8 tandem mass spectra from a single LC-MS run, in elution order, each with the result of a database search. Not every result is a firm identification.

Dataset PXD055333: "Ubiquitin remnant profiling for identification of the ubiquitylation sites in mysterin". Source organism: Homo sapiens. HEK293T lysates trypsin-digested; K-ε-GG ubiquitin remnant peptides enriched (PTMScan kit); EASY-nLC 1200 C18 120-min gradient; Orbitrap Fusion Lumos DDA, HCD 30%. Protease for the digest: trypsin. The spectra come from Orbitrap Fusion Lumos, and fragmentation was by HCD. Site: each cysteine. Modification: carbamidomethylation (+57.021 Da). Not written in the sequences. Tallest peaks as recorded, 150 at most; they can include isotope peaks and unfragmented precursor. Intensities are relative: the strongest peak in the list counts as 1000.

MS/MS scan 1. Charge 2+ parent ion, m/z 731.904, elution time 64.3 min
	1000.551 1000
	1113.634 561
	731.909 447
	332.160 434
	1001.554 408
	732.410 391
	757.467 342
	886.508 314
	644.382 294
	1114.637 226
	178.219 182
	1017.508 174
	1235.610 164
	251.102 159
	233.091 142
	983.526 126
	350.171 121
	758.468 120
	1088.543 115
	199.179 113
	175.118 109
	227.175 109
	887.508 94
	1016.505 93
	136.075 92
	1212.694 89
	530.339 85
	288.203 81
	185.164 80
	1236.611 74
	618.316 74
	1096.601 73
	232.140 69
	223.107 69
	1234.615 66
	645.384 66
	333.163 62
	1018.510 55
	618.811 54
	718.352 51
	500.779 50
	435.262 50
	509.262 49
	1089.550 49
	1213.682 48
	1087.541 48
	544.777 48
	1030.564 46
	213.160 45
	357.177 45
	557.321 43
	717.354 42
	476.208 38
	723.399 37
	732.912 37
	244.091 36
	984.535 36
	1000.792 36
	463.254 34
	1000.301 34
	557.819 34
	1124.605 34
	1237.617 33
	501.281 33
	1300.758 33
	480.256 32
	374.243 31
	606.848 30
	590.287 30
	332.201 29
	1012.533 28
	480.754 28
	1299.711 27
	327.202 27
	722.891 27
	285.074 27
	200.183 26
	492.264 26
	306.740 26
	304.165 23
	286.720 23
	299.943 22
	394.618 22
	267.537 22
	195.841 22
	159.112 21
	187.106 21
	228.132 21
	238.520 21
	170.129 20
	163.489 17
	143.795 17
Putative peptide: YSVINEINK[+114.0429]IR
Probability: 99%
Order not shown by the fragments: Y1-S2
Peak labels:
* 136.075 = Imm-Y
* 159.112 = internal-SV-CO
* 175.118 = y1
* 185.164 = internal-VI-CO
* 187.106 = internal-SV
* 213.160 = internal-VI
* 223.107 = a2
* 228.132 = internal-IN
* 233.091 = b2-H2O
* 244.091 = internal-NE
* 251.102 = b2
* 288.203 = y2
* 327.202 = internal-VIN
* 332.160 = b3-H2O
* 333.163 = b3-H2O isotope
* 350.171 = b3
* 357.177 = internal-INE
* 435.262 = a4
* 463.254 = b4
* 492.264 = y7-NH3++
* 500.779 = y7++
* 501.281 = y7++ isotope
* 530.339 = y3
* 557.321 = y8++
* 557.819 = y8++ isotope
* 644.382 = y4
* 645.384 = y4 isotope
* 722.891 = precursor-H2O++
* 723.399 = precursor-H2O++ isotope
* 757.467 = y5
* 758.468 = y5 isotope
* 886.508 = y6
* 887.508 = y6 isotope
* 983.526 = y7-NH3
* 984.535 = y7-NH3 isotope
* 1000.551 = y7
* 1001.554 = y7 isotope
* 1096.601 = y8-NH3
* 1113.634 = y8
* 1114.637 = y8 isotope
* 1212.694 = y9

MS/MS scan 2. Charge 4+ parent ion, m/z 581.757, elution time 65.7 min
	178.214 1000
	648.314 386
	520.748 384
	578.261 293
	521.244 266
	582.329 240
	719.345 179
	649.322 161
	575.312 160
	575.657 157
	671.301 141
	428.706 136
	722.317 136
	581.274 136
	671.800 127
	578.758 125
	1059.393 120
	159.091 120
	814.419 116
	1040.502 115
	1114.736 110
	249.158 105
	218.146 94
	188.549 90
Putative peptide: DK[+114.0429]YMTETWDPSHAPDNFR
Probability: 90%
Order not shown by the fragments: D1-T7, P10-S11, P14-R18
Peak labels:
* 159.091 = Imm-W
* 428.706 = y7++
* 520.748 = y9++
* 578.261 = y10++
* 578.758 = y10++ isotope
* 648.314 = y5
* 649.322 = y5 isotope
* 671.301 = y11++
* 671.800 = y11++ isotope
* 719.345 = y6

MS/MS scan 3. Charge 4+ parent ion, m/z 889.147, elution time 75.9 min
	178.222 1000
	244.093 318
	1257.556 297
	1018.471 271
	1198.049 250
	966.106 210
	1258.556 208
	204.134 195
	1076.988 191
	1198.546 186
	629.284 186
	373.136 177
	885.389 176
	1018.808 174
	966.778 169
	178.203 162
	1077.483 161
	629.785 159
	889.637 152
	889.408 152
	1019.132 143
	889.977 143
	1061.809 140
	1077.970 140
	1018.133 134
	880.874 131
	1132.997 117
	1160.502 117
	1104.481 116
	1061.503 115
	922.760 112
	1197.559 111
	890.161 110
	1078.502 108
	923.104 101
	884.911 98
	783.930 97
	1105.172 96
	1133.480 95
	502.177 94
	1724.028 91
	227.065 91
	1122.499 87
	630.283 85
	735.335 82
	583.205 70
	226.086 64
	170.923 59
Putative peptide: DQEEGVMEK[+114.0429]LQNGDLDHMIPQHCSSELDGK
Probability: 90%
Order not shown by the fragments: D1-Q2, G5-V6, M7-K9, L10-Q11, N12-I19, Q21-D28, G29-K30
Peak labels:
* 204.134 = y2
* 226.086 = b2-H2O
* 227.065 = b2-NH3
* 244.093 = b2
* 373.136 = b3
* 502.177 = b4
* 629.284 = y11++
* 629.785 = y11++ isotope
* 630.283 = y11++ 2nd isotope
* 966.106 = y24+++
* 1018.133 = y26+++
* 1018.471 = y26+++ isotope
* 1018.808 = y26+++ 2nd isotope
* 1076.988 = y19++
* 1077.483 = y19++ isotope
* 1160.502 = b9
* 1197.559 = b20++
* 1257.556 = y11
* 1258.556 = y11 isotope

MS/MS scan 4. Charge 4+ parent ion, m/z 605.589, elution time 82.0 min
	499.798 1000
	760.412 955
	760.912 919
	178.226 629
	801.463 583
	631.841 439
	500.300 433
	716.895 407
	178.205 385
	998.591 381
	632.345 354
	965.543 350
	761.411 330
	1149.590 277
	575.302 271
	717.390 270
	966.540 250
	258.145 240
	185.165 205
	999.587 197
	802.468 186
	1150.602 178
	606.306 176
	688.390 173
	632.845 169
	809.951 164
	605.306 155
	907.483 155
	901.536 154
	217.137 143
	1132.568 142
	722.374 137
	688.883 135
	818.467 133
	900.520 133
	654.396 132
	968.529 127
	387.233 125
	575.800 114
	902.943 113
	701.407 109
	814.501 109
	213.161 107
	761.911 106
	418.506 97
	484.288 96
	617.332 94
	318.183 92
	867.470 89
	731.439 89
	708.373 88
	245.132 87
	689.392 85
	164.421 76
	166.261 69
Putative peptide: LGAK[+114.0429]LGFVSGLINQGKVEAFEK
Probability: 90%
Order not shown by the fragments: L1-K4, L5-G6, N13-Q14, G15-K16, V17-K22
Peak labels:
* 258.145 = y2-H2O
* 318.183 = internal-LGF
* 484.288 = b4
* 575.302 = y10++
* 575.800 = y10++ isotope
* 631.841 = y11++
* 632.345 = y11++ isotope
* 632.845 = y11++ 2nd isotope
* 654.396 = b6
* 688.390 = y12++
* 708.373 = y13-NH3++
* 716.895 = y13++
* 722.374 = y6
* 760.412 = y14++
* 760.912 = y14++ isotope
* 761.411 = y14++ 2nd isotope
* 761.911 = y14++ 3rd isotope
* 801.463 = b7
* 802.468 = b7 isotope
* 809.951 = y15++
* 900.520 = b8
* 907.483 = y8
* 968.529 = y18++
* 1132.568 = y10-NH3
* 1149.590 = y10
* 1150.602 = y10 isotope

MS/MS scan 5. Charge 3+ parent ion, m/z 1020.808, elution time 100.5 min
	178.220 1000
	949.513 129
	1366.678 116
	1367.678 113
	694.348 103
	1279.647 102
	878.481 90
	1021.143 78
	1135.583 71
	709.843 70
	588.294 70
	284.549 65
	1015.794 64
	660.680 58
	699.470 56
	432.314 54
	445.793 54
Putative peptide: [+42.0106]-MEMEK[+114.0429]EFEQIDKSGSWAAIYQDIR
Probability: 50%
Other contenders: [+42.0106]-MEMEKEFEQIDK[+114.0429]SGSWAAIYQDIR [35%]
Peak labels, taking the likeliest candidate:
* 694.348 = y5
* 878.481 = y7
* 949.513 = y8
* 1135.583 = y9
* 1279.647 = y11
* 1366.678 = y12
* 1367.678 = y12 isotope

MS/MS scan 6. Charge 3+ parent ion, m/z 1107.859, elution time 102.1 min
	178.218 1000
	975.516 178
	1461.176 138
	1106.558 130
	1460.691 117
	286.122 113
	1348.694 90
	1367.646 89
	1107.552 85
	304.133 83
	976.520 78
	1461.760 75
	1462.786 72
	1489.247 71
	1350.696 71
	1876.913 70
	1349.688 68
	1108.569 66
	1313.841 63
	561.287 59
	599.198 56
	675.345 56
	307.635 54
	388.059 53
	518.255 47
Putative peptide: MATVWDEAEQDGIGEEVLK[+114.0429]MSTEEIIQR
Probability: 60%
Peak labels:
* 286.122 = b3-H2O
* 304.133 = b3
* 975.516 = y8
* 976.520 = y8 isotope
* 1348.694 = y10
* 1349.688 = y10 isotope
* 1350.696 = y10 2nd isotope
* 1461.760 = y11

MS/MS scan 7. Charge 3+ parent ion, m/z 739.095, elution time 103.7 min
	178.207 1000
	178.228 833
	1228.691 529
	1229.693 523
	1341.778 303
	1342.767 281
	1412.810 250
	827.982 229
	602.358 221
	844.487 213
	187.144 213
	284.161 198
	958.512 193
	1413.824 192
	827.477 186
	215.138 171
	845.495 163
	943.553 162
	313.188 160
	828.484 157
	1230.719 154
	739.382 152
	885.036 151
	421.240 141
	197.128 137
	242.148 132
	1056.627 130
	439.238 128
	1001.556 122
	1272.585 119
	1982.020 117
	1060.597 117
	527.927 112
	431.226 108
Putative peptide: LTSFIGAIAIGDLVK[+114.0429]STLGPK
Probability: 90%
Order not shown by the fragments: L1-T2, S3-I5, G6-I8, G11-D12, S16-K21
Peak labels:
* 187.144 = a2
* 197.128 = b2-H2O
* 215.138 = b2
* 242.148 = internal-IGA
* 284.161 = b3-H2O
* 313.188 = internal-GAIA
* 431.226 = b4-H2O
* 602.358 = y6
* 827.477 = y16++
* 827.982 = y16++ isotope
* 828.484 = y16++ 2nd isotope
* 844.487 = y7
* 845.495 = y7 isotope
* 943.553 = y8
* 1056.627 = y9
* 1228.691 = y11
* 1229.693 = y11 isotope
* 1341.778 = y12
* 1412.810 = y13
* 1413.824 = y13 isotope

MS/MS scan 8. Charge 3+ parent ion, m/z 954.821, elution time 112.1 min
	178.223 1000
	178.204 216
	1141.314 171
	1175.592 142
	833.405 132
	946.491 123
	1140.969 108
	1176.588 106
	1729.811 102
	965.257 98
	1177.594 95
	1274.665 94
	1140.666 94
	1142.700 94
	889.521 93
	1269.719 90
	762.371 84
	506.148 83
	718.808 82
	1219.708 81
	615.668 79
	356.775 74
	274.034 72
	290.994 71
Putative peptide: LTPQMFQQLMK[+114.0429]QVTQLAIDTEER
Probability: 60%
Peak labels:
* 762.371 = y6
* 833.405 = y7
* 946.491 = y8
* 1175.592 = y10
* 1176.588 = y10 isotope
* 1177.594 = y10 2nd isotope
* 1274.665 = y11